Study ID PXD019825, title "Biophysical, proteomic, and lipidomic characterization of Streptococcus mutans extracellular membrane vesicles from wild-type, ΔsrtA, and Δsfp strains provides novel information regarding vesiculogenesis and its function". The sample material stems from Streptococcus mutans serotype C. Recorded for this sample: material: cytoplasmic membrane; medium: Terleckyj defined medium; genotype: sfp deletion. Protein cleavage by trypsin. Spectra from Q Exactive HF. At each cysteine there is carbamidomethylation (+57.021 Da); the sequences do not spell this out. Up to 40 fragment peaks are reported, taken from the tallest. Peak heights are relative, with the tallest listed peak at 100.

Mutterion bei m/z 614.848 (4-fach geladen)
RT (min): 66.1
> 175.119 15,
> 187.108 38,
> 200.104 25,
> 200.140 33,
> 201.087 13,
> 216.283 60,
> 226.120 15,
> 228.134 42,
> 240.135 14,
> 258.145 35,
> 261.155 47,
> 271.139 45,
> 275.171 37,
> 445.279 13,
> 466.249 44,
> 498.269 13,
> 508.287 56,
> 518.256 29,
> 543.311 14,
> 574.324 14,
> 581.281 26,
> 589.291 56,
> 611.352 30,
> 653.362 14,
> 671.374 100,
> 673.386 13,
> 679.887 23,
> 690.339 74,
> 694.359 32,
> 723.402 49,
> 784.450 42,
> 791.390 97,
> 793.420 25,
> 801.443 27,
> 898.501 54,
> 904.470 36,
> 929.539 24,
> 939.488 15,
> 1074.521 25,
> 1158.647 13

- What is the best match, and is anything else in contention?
    KIATEAGINLSSLTQKQVEALNK (confidence 0.99)

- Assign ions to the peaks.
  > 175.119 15 unassigned,
> 187.108 38 unassigned,
> 200.104 25 unassigned,
> 200.140 33 unassigned,
> 201.087 13 unassigned,
> 216.283 60 unassigned,
> 226.120 15 unassigned,
> 228.134 42 unassigned,
> 240.135 14 unassigned,
> 258.145 35 unassigned,
> 261.155 47 y2,
> 271.139 45 unassigned,
> 275.171 37 unassigned,
> 445.279 13 y4,
> 466.249 44 unassigned,
> 498.269 13 unassigned,
> 508.287 56 unassigned,
> 518.256 29 unassigned,
> 543.311 14 b5,
> 574.324 14 y5,
> 581.281 26 unassigned,
> 589.291 56 unassigned,
> 611.352 30 unassigned,
> 653.362 14 b7-H2O,
> 671.374 100 b7,
> 673.386 13 y6,
> 679.887 23 y12 2+,
> 690.339 74 unassigned,
> 694.359 32 unassigned,
> 723.402 49 y13 2+,
> 784.450 42 b8,
> 791.390 97 unassigned,
> 793.420 25 unassigned,
> 801.443 27 y7,
> 898.501 54 b9,
> 904.470 36 unassigned,
> 929.539 24 y8,
> 939.488 15 unassigned,
> 1074.521 25 unassigned,
> 1158.647 13 y10

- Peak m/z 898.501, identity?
  The identity of the m/z 898.501 peak is b9: the first 9 residues (KIATEAGIN), charge 1+.

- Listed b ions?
  b5, b7, b8 and b9.

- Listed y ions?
  y2, y4, y5, y6, y7, y8, y10, y12 and y13.